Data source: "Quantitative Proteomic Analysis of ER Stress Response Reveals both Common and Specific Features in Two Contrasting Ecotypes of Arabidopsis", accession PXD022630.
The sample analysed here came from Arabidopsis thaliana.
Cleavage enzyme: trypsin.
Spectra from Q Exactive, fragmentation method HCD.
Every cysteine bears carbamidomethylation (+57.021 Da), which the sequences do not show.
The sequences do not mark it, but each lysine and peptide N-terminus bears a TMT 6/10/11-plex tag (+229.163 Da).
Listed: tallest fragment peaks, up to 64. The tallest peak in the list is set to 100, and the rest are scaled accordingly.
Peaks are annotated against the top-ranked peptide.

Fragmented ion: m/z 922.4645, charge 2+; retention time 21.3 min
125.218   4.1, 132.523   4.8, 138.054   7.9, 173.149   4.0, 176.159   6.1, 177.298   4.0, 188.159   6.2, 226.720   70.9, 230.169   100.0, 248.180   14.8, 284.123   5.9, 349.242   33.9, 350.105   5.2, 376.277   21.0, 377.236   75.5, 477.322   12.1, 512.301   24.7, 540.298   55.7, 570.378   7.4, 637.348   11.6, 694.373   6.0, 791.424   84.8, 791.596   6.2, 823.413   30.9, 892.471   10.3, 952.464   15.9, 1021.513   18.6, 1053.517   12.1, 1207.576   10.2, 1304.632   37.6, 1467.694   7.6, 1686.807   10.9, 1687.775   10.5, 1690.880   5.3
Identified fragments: 376.277 is y1+ +K | 477.322 is y2+ +T | 694.373 is y4+ +GC | 791.424 is y5+ +P | 892.471 is y6+ +T | 1021.513 is y7+ +E | 1304.632 is y10+ +PAD | 1467.694 is y11+ +Y | 377.236 is b1+ +F | 540.298 is b2+ +Y | 637.348 is b3+ +P | 823.413 is b5+ +AD | 952.464 is b6+ +E | 1053.517 is b7+ +T | 1207.576 is b9+ +PG | 349.242 is a1+ | 512.301 is a2+ | 284.123 is int. PAD | 230.169 is intact tag
Rank 1: FYPADETPGCTK
Match probability: 99%
Modifications: only the fixed ones
Chemical formula: C77[13C]8H128N16[15N]2O25S
Mass error: -4.5 ppm
Specificity: one end was not made by the enzyme
Order not fixed by the main ion series: A4-D5